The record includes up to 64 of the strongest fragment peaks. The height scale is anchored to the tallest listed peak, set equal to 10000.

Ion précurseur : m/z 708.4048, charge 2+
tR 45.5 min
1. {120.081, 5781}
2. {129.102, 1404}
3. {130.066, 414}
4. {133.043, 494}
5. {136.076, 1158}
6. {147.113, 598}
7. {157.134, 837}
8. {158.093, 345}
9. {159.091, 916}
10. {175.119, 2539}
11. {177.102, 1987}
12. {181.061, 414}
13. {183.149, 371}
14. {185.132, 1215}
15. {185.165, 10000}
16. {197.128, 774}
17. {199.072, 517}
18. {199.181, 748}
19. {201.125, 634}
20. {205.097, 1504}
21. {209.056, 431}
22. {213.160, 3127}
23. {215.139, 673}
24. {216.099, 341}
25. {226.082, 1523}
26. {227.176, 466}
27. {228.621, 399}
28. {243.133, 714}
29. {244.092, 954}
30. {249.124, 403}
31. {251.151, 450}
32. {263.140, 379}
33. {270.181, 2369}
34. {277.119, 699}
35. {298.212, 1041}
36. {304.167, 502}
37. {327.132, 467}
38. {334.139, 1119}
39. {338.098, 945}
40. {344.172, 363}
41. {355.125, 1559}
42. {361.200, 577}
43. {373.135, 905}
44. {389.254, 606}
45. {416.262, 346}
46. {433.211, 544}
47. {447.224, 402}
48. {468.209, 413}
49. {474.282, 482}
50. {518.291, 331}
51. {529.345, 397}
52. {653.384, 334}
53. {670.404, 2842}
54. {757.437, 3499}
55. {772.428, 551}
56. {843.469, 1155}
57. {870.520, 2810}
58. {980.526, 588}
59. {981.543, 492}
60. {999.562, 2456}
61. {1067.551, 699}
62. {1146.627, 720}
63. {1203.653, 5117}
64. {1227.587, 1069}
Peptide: IVGFELSPVLWR
Chance of being right: 0.99
Modifications: none; Molecular formula: C69H106N16O16; Precursor mass error: -1.6 ppm; Matched intensity: 70%; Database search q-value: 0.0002; Residues the ladder does not order: I1-V2
Marked peaks: [(120.081, "imm. F"), (158.093, "y1-NH3"), (159.091, "imm. W"), (175.119, "y1"), (177.102, "GF-CO internal"), (185.165, "a2"), (197.128, "PV internal"), (201.125, "LS internal"), (205.097, "GF internal"), (213.160, "b2"), (215.139, "EL-CO internal"), (243.133, "EL internal"), (249.124, "FE-CO internal"), (270.181, "b3"), (277.119, "FE internal"), (304.167, "VGF internal"), (334.139, "GFE internal"), (344.172, "y2-NH3"), (361.200, "y2"), (433.211, "VGFE internal"), (447.224, "GFEL internal"), (474.282, "y3"), (670.404, "y5"), (757.437, "y6"), (843.469, "b8"), (870.520, "y7"), (981.543, "y8-H2O"), (999.562, "y8"), (1146.627, "y9"), (1203.653, "y10")]

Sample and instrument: Peptides were generated by digestion with trypsin. Spectra from Q Exactive HF, fragmentation method HCD.